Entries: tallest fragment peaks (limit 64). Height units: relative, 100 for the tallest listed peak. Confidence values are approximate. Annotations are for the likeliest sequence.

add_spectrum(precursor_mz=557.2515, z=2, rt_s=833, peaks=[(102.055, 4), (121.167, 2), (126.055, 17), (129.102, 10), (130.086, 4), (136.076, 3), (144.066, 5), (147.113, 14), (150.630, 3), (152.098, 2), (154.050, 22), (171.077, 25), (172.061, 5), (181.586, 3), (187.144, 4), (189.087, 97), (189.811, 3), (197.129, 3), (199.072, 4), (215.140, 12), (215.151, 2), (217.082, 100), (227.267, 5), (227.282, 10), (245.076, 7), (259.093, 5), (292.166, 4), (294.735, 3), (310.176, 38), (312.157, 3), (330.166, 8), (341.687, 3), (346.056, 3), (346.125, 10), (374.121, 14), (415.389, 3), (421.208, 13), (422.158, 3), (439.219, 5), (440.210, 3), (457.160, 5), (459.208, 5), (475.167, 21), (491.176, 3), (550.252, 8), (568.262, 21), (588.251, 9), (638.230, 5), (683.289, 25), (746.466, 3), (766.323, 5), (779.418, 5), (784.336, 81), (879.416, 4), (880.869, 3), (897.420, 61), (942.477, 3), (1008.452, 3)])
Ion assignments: 217.082 -> b2+ | 189.087 -> a2+ | 784.336 -> y6+ | 897.420 -> y7+ | 310.176 -> y2+ | 683.289 -> y5+ | 475.167 -> int. TDEE | 568.262 -> y4+ | 147.113 -> y1+ | 374.121 -> int. DEE | 421.208 -> y3-H2O+ | 215.140 -> int. IT | 346.125 -> int. TDE | 129.102 -> y1-H2O+ | 330.166 -> b3+ | 550.252 -> y4-H2O+ | 245.076 -> int. DE | 439.219 -> y3+ | 259.093 -> int. EE | 459.208 -> int. EITD | 766.323 -> y6-H2O+ | 130.086 -> y1-NH3+ | 199.072 -> b2-H2O+ | 879.416 -> y7-H2O+ | 102.055 -> immonium E | 187.144 -> int. IT-CO | 292.166 -> y2-H2O+ | 136.076 -> immonium Y | 312.157 -> b3-H2O+ | 197.129 -> int. IT-H2O | 422.158 -> int. EEY | 1008.452 -> y8-H2O+ | 440.210 -> y7-H2O++
Best candidate: SEITDEEYK 0.99
Modified residues: none
Elemental formula: C47H72N10O21
Theoretical neutral mass: 1112.4873 Da
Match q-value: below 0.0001
Neutral mass: 1112.488 Da

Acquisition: Digestion of the proteins employed trypsin. Precursors were fragmented using HCD.